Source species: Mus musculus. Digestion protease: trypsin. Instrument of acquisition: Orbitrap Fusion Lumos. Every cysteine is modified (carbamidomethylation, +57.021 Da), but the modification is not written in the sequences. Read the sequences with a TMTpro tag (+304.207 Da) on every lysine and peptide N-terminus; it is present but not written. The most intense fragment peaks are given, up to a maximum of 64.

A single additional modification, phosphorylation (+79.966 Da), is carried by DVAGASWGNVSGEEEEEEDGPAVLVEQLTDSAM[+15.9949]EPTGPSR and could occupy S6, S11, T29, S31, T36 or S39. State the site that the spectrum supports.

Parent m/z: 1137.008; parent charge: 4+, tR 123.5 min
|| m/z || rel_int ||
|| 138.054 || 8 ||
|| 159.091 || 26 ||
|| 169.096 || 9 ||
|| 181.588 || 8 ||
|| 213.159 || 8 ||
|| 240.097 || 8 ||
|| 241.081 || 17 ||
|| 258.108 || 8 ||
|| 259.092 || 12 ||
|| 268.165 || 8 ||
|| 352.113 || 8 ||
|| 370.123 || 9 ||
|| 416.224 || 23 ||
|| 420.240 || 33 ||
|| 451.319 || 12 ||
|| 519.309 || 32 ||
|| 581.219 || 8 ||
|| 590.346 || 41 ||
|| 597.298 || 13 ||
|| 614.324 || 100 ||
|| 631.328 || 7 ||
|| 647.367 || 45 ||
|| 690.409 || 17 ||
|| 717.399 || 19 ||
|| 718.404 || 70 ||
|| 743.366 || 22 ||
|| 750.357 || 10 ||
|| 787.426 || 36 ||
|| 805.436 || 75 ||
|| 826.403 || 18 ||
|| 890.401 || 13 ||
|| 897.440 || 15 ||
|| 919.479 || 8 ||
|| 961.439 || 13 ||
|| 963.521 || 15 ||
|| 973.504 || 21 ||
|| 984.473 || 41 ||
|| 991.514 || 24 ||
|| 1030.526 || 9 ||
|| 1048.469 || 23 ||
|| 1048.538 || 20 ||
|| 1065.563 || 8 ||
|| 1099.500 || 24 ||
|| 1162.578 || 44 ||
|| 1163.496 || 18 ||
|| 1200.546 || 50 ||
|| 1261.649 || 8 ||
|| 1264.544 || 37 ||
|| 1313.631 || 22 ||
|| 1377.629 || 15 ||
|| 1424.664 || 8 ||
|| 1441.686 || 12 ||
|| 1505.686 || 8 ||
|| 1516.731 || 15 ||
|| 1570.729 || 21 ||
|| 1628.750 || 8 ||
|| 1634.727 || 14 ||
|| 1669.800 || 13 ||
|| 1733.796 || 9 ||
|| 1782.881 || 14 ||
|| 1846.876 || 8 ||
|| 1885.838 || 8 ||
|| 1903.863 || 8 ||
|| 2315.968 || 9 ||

The modification lies on S11, hence DVAGASWGNVS[+79.9663]GEEEEEEDGPAVLVEQLTDSAM[+15.9949]EPTGPSR. Looking at b6 at 805.436, b7 at 991.514 and b9 at 1162.578, the match is with S11, not with S6. With the modification on S11 there is a fit to y12 at 1264.544, y13 at 1377.629 and y15 at 1634.727; with it on T29 there is not. Take y10 at 1048.469, y11 at 1163.496 and y12 at 1264.544: this evidence fits S11 and not S31.

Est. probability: 99%
Peaks accounted for:
mz,ion
159.091,Imm-W
169.096,internal-PA
213.159,internal-VL
240.097,internal-EQ-H2O
241.081,internal-EE-H2O
258.108,internal-EQ
259.092,internal-EE
268.165,internal-PAV
416.224,y4
420.240,b1
519.309,b2
590.346,b3
597.298,y6-NH3
614.324,y6
647.367,b4
690.409,a5
718.404,b5
743.366,y7
787.426,b6-H2O
805.436,b6
826.403,y8-CH4SO
890.401,y8
897.440,y9-CH4SO
961.439,y9
963.521,a7
973.504,b7-H2O
984.473,y10-CH4SO
991.514,b7
1030.526,b8-H2O
1048.469,y10
1048.538,b8
1099.500,y11-CH4SO
1162.578,b9
1163.496,y11
1200.546,y12-CH4SO
1261.649,b10
1264.544,y12
1313.631,y13-CH4SO
1377.629,y13
1441.686,y14-CH4SO
1505.686,y14
1516.731,b13-H3PO4
1570.729,y15-CH4SO
1634.727,y15
1669.800,y16-CH4SO
1733.796,y16
1782.881,y17-CH4SO
1846.876,y17
1903.863,b16-H3PO4